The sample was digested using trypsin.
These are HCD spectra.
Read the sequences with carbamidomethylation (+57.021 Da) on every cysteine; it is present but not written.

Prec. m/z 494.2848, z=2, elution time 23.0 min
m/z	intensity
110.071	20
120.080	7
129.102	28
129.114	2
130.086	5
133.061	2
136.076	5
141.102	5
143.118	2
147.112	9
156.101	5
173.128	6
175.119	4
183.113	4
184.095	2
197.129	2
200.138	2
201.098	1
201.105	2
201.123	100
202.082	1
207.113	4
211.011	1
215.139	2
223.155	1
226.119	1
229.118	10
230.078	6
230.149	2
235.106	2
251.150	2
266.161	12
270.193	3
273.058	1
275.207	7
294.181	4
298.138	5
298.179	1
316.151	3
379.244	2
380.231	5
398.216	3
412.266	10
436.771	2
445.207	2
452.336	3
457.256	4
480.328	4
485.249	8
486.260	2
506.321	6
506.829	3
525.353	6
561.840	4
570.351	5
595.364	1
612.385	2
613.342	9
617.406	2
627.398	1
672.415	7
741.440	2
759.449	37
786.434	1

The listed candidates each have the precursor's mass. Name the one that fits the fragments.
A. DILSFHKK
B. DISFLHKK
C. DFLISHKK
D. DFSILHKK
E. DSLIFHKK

Answer: B

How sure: very high, 99%
Explained peaks: 110.071 = imm(H) | 120.080 = imm(F) | 129.102 = y1-H2O | 130.086 = y1-NH3 | 147.112 = y1 | 201.123 = a2 | 207.113 = int(SF-CO) | 223.155 = int(LH-CO) | 229.118 = b2 | 235.106 = int(SF) | 251.150 = int(LH) | 266.161 = int(HK) | 275.207 = y2 | 298.138 = b3-H2O | 316.151 = b3 | 379.244 = int(LHK) | 380.231 = y6(2+) | 398.216 = int(FLH) | 412.266 = y3 | 436.771 = y7(2+) | 445.207 = b4-H2O | 485.249 = int(SFLH) | 525.353 = y4 | 672.415 = y5 | 741.440 = y6-H2O | 759.449 = y6